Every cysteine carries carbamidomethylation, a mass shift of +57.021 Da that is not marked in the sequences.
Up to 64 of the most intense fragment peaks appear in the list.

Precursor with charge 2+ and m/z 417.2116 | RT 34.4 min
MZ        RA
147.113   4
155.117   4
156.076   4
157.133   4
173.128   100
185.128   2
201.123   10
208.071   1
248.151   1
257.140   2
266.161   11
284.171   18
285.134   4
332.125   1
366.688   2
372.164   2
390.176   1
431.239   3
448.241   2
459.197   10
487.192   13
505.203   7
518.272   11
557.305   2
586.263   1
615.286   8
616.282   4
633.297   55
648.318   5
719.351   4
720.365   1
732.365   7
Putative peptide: TVDSFHK
Reliability: 99%
Modified residues: none; Theoretical neutral mass: 832.4079 Da; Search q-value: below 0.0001; From protein: succinate dehydrogenase (sdhA, A0A150WD54); Protein positions: 499-505
Matched peaks: {"173.128": "a2", "633.297": "y5", "284.171": "y2", "487.192": "DSFH internal", "518.272": "y4", "266.161": "y2-H2O", "201.123": "b2", "615.286": "y5-H2O", "732.365": "y6", "147.113": "y1", "285.134": "FH internal", "431.239": "y3", "372.164": "SFH internal", "257.140": "FH-CO internal", "366.688": "y6 2+"}

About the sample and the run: The sample: organism: Bdellovibrio bacteriovorus; material: cells; extract: whole cell extract; method: Q Exactive, HCD, 120 min gradient. Enzymatic digestion was performed using trypsin. MS/MS fragmentation: HCD.